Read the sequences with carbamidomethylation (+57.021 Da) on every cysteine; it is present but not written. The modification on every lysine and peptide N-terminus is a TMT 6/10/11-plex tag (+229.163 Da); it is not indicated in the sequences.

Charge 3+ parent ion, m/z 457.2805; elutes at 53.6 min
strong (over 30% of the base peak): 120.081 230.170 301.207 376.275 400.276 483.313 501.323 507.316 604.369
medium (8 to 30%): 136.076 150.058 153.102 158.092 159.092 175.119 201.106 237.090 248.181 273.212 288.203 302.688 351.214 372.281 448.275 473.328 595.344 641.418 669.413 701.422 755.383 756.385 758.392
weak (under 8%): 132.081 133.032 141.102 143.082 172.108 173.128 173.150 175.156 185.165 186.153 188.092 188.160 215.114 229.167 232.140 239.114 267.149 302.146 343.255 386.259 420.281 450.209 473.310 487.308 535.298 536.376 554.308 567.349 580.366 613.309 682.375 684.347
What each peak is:
- tag ion, 230.170
- b(3)+, 501.323
- y(1)+, 376.275
- y(3)+, 604.369
- b(1)+, 301.207
- y(2)+, 507.316
- b(2)+, 400.276
- b(3)-H2O+, 483.313
- y(3)++, 302.688
- b(5)+, 669.413
- a(1)+, 273.212
- a(5)+, 641.418
- a(3)+, 473.328
- a(2)+, 372.281
- y(4)+, 701.422
- y(4)++, 351.214
- b(4)-H2O+, 580.366
Rank 1: AVTPAPPMK (prob. 99%)
PTMs: only the fixed ones; Monoisotopic mass: 1368.8205 Da; Intensity explained: 61%; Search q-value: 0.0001; Source protein: NADH dehydrogenase [ubiquinone] 1 alpha subcomplex subunit 7 (Ndufa7, Q9Z1P6); Protein positions: 94-102; Protein's organism: Mus musculus; Precursor neutral mass: 1368.820 Da; Residues whose order the peaks leave open: P4-A5

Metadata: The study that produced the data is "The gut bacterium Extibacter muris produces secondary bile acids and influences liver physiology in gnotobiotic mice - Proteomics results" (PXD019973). The sample was taken from Mus musculus. The sample: material: liver. The protein sample was treated with trypsin for digestion. Spectrometer: Q Exactive HF.